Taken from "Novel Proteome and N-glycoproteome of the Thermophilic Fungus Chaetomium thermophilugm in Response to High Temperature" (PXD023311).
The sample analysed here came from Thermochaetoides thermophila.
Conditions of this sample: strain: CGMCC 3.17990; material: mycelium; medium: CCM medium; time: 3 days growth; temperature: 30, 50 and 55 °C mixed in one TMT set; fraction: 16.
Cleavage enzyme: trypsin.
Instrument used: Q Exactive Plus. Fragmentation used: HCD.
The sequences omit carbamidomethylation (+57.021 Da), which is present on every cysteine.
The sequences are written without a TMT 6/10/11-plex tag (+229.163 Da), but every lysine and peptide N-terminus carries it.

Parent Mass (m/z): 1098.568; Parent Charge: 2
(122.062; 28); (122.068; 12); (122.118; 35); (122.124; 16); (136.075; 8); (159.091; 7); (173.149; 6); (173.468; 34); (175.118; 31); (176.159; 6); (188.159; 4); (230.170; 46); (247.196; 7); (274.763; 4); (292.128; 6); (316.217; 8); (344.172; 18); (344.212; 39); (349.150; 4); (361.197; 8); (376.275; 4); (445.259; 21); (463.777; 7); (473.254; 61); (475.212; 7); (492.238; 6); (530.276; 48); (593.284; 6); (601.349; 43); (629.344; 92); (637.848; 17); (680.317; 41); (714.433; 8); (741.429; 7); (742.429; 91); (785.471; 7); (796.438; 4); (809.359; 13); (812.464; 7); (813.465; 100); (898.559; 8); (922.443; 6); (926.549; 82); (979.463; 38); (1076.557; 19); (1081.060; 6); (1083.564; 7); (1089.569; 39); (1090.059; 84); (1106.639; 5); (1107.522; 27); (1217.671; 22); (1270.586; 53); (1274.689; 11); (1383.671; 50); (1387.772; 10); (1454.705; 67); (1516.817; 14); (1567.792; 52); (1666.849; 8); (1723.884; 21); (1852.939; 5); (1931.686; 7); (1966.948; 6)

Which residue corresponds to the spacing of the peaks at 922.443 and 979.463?
The separation is 57.020, consistent with glycine (G) at residue mass 57.021.

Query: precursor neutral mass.
2195.121 Da = 2 × (m/z − 1.00728).

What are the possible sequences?
NEGVLALYQGLESTMWR
P(correct): 0.99

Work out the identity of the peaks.
  813.47 b6
  629.34 b4
  742.43 b5
  1090.06 p-17^2
  926.55 b7
  1454.71 y12
  473.25 b2
  1270.59 y10
  1567.79 y13
  1383.67 y11
  530.28 b3
  230.17 whole tag
  601.35 a4
  680.32 y5
  344.21 b1
  1089.57 p-18^2
  979.46 y8
  175.12 y1
  1107.52 y9
  1217.67 b9
  445.26 a2
  1723.88 y15
  344.17 y2-17
  1516.82 b12
  809.36 y6
  1274.69 b10
  1387.77 b11
  1666.85 y14
  361.20 y2
  714.43 a5
  136.08 imm. Y
  898.56 a7
  316.22 a1
  475.21 y3-17
  159.09 imm. W
  785.47 a6
  922.44 y7
  292.13 int YQ
  492.24 y3
  593.28 y4
  349.15 int YQG
  796.44 b6-17

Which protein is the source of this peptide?
Putative mitochondrial 2-oxodicarboxylate carrier protein (CTHT_0042330, G0SAH7, Chaetomium thermophilum), residues 157 to 173.

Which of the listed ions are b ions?
b1, b2, b3, b4, b5, b6, b7, b9, b10, b11 and b12.

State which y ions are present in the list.
y1, y2, y3, y4, y5, y6, y7, y8, y9, y10, y11, y12, y13, y14 and y15.

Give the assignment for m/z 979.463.
It is y8 at m/z 979.463: the last 8 residues (GLESTMWR), charge 1+.